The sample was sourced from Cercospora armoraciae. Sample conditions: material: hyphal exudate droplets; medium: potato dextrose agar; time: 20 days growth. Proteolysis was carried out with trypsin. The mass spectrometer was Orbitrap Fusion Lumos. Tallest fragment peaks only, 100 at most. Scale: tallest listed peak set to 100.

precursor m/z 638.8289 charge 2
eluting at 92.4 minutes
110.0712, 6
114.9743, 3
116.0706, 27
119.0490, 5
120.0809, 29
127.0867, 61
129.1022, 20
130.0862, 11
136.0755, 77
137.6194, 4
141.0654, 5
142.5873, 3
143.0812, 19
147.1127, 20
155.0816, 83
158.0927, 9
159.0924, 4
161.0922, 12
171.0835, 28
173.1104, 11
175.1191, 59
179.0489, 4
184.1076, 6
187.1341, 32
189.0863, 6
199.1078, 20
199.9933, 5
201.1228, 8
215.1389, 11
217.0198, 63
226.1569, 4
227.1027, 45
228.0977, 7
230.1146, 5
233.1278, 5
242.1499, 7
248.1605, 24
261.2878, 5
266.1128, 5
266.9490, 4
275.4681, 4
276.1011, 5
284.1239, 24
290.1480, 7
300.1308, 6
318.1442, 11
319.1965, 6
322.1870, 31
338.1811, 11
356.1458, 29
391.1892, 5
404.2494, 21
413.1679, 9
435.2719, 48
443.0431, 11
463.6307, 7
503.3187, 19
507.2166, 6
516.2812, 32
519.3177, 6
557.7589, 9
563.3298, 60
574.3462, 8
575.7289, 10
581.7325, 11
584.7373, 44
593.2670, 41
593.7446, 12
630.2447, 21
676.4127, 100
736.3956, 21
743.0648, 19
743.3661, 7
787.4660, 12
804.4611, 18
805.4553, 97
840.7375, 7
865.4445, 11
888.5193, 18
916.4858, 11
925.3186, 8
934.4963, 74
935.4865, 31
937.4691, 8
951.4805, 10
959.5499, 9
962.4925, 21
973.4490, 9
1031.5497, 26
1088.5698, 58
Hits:
1. STGPEELQLFR, very high, 99%
Modifications: none
Formula: C56H89N15O19
Theoretical neutral mass: 1275.6459 Da
Explained intensity: 40%
Protein match: Beta-cyclopiazonate dehydrogenase (CB0940_06506, A0A2G5I111)
Residues: 365-375
Specificity: one end was not made by the enzyme
Residues the ladder does not order: S1-T2
Fragment matches: 120.0809 = imm(F), 158.0927 = y1-17, 161.0922 = a2, 175.1191 = y1, 189.0863 = b2, 228.0977 = b3-18, 266.1128 = int. GPE-18, 284.1239 = int. GPE, 322.1870 = y2, 356.1458 = int. PEE, 413.1679 = int. GPEE, 435.2719 = y3, 516.2812 = y8^2+, 563.3298 = y4, 676.4127 = y5, 805.4553 = y6, 916.4858 = y7-18, 934.4963 = y7, 937.4691 = b9-18, 1031.5497 = y8, 1088.5698 = y9